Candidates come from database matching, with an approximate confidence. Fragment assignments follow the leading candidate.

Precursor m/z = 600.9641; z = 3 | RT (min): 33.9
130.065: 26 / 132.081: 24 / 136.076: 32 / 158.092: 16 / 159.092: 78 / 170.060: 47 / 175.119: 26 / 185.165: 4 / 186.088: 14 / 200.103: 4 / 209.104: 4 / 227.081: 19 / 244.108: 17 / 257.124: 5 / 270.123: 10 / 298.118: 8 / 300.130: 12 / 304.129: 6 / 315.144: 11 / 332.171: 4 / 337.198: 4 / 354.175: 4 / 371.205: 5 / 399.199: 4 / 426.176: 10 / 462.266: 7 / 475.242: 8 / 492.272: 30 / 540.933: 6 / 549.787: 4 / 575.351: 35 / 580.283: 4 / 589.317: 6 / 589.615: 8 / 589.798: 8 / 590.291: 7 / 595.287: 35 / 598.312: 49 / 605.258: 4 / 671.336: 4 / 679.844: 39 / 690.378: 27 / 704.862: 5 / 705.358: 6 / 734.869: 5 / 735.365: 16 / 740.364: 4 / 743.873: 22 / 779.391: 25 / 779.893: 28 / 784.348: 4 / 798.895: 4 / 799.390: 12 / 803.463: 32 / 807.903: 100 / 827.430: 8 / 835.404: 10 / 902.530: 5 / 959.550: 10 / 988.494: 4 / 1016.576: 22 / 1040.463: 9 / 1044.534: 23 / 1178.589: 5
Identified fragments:
imm Y: 136.076
y1-NH3: 158.092
imm W: 159.092
y1: 175.119
internal-AQ: 200.103
b2: 244.108
internal-GAQ: 257.124
b3: 315.144
b4-NH3: 426.176
y4: 462.266
y8^2: 492.272
y9^2: 549.787
y5: 575.351
y10-NH3^2: 589.798
precursor-NH3^3: 595.287
y10^2: 598.312
b10-NH3^2: 605.258
y11-NH3^2: 671.336
y11^2: 679.844
y6: 690.378
y12-H2O^2: 734.869
y12-NH3^2: 735.365
y12^2: 743.873
y13^2: 779.391
y13^2 13C: 779.893
y14-H2O^2: 798.895
y14-NH3^2: 799.390
y14^2: 807.903
y7: 827.430
y10-NH3: 1178.589
Suggested sequence: WGAQYPDRHDLSSLR 0.99
Calculated monoisotopic mass: 1799.8703 Da
Precursor mass error: +0.1 ppm
Intensity explained: 65%
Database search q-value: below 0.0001
Protein: Acetate--CoA ligase (acs, Q0RDF8)
Organism: Frankia alni
Observed mass: 1799.870 Da
Residues whose order the peaks leave open: S12-L14

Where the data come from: Sample from Frankia alni ACN14a. Sample details: strain: ACN14a. The sample was digested using trypsin. What were the spectra measured on? Q Exactive.